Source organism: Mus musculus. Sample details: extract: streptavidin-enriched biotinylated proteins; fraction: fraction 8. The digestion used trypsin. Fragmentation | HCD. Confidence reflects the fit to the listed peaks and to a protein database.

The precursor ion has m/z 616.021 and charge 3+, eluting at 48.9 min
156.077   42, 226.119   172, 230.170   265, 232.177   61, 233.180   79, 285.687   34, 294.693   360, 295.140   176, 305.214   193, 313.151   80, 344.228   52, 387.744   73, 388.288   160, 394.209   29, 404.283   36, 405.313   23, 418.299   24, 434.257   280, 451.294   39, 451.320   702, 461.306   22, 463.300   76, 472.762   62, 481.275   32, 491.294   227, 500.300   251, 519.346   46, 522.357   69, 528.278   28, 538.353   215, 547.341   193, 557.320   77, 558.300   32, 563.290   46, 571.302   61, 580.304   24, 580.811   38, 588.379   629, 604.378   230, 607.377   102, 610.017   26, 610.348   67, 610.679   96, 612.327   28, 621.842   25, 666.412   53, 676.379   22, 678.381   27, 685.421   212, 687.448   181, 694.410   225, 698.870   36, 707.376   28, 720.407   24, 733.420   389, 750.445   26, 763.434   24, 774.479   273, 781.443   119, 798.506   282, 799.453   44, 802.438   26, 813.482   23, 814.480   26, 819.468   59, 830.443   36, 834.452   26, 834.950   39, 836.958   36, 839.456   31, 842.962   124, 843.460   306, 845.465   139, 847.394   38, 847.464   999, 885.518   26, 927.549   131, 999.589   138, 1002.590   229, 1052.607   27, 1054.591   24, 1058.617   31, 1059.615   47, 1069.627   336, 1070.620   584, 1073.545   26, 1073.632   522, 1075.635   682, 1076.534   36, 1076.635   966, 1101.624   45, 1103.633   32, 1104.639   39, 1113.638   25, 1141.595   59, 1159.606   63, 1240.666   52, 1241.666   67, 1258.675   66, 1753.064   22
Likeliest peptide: [TMTpro]-WLENPQSVHK[TMTpro]
ID confidence: 0.99
Other candidates: none close
Modified residues: a TMTpro tag on the N-terminus and a TMTpro tag on K10; Monoisotopic mass: 1845.0394 Da; Protein match: 2-oxoglutarate dehydrogenase-like, mitochondrial (Ogdhl, E9Q7L0); Cleavage: one end was not made by the enzyme; Stretches of unproven order: P5-Q6
Peak assignments:
ion	m/z
y1	451.320
y2	588.379
y2++	294.693
y3	687.448
y3++	344.228
y4	774.479
y4++	387.744
y6	999.589
y6++	500.300
y7	1113.638
y7++	557.320
y8++	621.842
y9++	678.381
b1	491.294
b2	604.378
b3	733.420
b4	847.464
b7	1159.606
b8	1258.675
y5-NH3	885.518
b4-NH3	830.443
b7-H2O	1141.595
b8-H2O	1240.666
a1	463.300
a4	819.468
precursor-H2O+++	610.017
precursor-NH3+++	610.348
internal PQS-H2O	295.140
internal PQS	313.151
tag ion	305.214
precursor-NH3+++ M+1	610.679
b8-H2O M+1	1241.666